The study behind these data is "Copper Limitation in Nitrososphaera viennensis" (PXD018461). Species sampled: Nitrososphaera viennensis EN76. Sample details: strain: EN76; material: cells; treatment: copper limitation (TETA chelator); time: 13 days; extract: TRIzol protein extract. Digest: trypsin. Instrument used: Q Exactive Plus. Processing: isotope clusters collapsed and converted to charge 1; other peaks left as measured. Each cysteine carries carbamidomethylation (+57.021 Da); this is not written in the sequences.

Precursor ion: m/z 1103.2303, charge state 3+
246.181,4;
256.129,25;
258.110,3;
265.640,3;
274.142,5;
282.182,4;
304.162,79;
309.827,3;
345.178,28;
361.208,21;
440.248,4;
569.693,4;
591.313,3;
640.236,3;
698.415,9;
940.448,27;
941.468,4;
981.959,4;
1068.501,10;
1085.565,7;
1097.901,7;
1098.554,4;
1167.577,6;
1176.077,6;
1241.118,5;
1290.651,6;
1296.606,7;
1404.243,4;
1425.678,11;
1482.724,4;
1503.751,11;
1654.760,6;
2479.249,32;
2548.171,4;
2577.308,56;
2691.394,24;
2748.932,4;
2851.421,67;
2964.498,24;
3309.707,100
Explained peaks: {"304.162": "y2 +ER", "2577.308": "y22", "274.142": "b3 +TTA", "345.178": "b4 +A", "256.129": "b3-H2O", "440.248": "b5-H2O"}
Sequence: TTAALCIVKELFGTSWRDNVLQLNASDER
Estimated confidence: possible
Measured neutral mass: 3306.669 Da